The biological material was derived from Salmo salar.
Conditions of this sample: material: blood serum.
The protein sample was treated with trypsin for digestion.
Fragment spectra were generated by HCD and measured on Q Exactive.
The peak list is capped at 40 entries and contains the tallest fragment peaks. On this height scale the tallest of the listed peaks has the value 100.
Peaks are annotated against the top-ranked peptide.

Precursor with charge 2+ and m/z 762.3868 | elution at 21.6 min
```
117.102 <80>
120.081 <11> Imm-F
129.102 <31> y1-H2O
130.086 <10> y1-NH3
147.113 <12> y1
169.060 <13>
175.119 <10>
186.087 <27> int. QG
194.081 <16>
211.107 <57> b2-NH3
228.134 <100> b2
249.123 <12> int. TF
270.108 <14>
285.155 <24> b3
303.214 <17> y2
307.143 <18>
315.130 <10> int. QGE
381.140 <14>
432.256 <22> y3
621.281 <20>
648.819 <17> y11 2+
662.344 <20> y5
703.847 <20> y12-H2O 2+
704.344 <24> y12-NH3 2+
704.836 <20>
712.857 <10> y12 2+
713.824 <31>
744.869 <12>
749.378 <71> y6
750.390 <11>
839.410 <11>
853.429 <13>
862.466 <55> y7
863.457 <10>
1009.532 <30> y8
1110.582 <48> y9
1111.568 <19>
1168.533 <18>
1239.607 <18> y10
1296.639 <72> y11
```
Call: VQGETFLSTEERK
Estimated confidence: very strong
Formula: C65H106N18O24
Mass error: -2.4 ppm
Share of listed intensity explained: 69%
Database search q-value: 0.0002